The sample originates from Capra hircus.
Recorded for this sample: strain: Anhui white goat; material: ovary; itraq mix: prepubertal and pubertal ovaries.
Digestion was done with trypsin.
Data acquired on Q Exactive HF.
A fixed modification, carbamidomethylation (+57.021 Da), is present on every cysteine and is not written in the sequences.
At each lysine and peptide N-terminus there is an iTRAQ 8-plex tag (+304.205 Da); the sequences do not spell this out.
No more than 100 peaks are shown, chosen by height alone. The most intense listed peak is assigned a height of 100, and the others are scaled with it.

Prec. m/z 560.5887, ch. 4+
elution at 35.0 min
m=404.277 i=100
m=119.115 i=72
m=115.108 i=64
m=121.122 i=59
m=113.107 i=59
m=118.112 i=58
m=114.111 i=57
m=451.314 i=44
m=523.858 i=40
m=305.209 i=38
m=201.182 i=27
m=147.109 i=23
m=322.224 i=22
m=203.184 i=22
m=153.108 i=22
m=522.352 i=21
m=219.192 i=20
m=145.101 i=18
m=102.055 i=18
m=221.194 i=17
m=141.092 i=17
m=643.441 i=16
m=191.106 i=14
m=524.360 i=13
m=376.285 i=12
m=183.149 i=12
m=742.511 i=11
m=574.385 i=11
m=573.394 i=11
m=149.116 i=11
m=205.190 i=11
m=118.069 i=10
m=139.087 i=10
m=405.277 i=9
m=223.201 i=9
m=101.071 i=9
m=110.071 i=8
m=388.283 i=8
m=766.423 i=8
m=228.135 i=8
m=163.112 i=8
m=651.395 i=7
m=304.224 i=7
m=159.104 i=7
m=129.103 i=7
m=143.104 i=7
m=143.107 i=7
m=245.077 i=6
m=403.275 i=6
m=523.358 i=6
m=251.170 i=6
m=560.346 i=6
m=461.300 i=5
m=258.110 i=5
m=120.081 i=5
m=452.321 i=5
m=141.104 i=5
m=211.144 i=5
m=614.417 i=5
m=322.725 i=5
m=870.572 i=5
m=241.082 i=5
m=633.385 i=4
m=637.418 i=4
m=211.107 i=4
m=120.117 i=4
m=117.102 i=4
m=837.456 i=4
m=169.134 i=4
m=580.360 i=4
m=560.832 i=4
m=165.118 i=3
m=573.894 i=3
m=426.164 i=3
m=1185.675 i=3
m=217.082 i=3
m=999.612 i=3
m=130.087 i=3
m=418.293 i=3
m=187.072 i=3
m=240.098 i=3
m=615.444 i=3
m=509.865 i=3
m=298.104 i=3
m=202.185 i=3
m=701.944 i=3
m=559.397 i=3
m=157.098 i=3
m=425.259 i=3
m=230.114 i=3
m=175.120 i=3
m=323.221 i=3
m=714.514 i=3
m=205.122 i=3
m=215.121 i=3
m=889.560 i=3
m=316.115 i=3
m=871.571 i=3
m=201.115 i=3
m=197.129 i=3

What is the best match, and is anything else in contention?
VPLKVQEADEAK
P(correct): 0.99

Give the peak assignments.
404.277	b(1)
119.115	reporter
115.108	reporter
121.122	reporter
113.107	reporter
118.112	reporter
114.111	reporter
451.314	y(1)
523.858	b(4)^2
305.209	tag ion
522.352	y(2)
102.055	Imm-E
643.441	internal PLK
524.360	b(4)^2 M+1
376.285	a(1)
742.511	internal PLKV
573.394	b(5)^2
405.277	b(1) M+1
101.071	Imm-Q
766.423	y(4)
651.395	y(3)
523.358	y(2) M+1
452.321	y(1) M+1
614.417	b(3)
870.572	internal PLKVQ
633.385	y(3)-H2O
637.418	b(6)^2
120.117	reporter
117.102	reporter
837.456	y(5)
573.894	b(5)^2 M+1
999.612	internal PLKVQE
298.104	internal EAD-H2O
701.944	b(7)^2
316.115	internal EAD
871.571	internal PLKVQ M+1

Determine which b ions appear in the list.
b1, b3, b4, b5, b6 and b7.

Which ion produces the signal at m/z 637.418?
The ion observed at m/z 637.418 is b(6)^2. It represents the first 6 residues (VPLKVQ), charge 2+.

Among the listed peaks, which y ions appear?
y1, y2, y3, y4 and y5.

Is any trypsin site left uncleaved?
1 skipped, after K4.